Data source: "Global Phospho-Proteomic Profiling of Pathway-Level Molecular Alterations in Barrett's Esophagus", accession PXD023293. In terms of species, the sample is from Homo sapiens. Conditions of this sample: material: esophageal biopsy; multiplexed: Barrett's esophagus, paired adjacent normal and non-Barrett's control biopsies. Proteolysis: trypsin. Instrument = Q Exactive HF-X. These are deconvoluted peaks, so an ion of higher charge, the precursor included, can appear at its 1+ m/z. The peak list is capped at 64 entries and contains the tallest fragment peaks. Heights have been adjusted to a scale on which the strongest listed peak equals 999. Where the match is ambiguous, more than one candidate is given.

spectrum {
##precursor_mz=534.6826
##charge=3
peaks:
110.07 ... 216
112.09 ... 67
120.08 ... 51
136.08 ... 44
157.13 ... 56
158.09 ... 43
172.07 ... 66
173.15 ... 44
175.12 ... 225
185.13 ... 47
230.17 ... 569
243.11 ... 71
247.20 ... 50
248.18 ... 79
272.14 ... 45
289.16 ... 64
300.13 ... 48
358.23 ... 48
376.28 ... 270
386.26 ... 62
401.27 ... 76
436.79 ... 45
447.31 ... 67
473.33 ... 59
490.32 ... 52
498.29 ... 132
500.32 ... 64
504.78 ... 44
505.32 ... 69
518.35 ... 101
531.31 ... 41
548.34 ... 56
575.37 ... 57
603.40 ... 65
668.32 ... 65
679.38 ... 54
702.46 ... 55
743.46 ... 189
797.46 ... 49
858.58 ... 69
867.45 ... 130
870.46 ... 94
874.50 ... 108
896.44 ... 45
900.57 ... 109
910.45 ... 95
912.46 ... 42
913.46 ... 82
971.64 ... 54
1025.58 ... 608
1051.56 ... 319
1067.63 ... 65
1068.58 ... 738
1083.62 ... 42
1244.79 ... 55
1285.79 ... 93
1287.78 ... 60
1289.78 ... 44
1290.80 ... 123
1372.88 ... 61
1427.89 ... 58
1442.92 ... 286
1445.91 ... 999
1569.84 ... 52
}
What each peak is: 376.28: y1 +K[TMT6plex], 490.32: y2 +N, 603.40: y3 +L, 702.46: y4 +V, 358.23: b1 +[TMT6plex]-Q, 900.57: b4 +K[TMT6plex]NA, 500.32: b5^2+ +V, 230.17: cleaved tag
Candidate peptides: {"[TMT6plex]-QK[TMT6plex]NAVLNK[TMT6plex]": "90%"}
Modified residues: a TMT 6/10/11-plex tag on the N-terminus, a TMT 6/10/11-plex tag on K2 and a TMT 6/10/11-plex tag on K8 | Theoretical neutral mass: 1601.0233 Da | Error: +1.7 ppm | Share of listed intensity explained: 16% | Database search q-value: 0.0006 | Taxon: Homo sapiens | Observed mass: 1601.026 Da | Stretches of unproven order: K2-A4